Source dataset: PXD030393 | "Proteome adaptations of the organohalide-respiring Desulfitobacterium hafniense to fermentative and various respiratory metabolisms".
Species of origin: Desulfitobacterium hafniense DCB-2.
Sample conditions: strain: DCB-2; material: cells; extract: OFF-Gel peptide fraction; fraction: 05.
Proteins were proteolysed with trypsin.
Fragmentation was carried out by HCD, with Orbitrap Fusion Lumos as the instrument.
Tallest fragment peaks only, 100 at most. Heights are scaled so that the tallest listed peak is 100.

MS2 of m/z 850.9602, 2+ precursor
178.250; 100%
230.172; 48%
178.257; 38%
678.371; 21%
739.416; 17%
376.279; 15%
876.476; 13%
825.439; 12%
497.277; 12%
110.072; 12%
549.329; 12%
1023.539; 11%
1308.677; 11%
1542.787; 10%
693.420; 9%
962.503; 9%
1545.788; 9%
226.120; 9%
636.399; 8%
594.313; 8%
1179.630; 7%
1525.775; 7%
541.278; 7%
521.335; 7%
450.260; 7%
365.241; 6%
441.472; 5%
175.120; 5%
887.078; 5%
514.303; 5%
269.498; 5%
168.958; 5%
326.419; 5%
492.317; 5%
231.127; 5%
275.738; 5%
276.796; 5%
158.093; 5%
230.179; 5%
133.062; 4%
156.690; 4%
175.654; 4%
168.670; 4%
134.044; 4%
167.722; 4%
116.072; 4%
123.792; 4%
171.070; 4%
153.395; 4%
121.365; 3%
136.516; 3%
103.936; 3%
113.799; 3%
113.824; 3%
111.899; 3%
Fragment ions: 514.303 y4+, 739.416 y6+, 876.476 y7+, 1023.539 y8+, 1308.677 y11+, 450.260 b2+, 549.329 b3+, 678.371 b4+, 825.439 b5+, 962.503 b6+, 594.313 b8++, 497.277 y4-NH3+, 365.241 a1+, 521.335 a3+, 110.072 imm(H), 230.172 tag ion
Rank 1: [+229.1629]-YGVEFHPQPIRE - high
Modified residues: a TMT 6/10/11-plex tag on the N-terminus
Chemical formula: C76[13C]4H118N19[15N]O21
Share of listed intensity explained: 38%
Backbone bonds with an ion: 7 of 11
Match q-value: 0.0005
From protein: Peptide chain release factor 3 (prfC, B8G1M0)
Residues: 518-529
Species: Desulfitobacterium hafniense
Order taken from the database: P7-Q8, P9-E12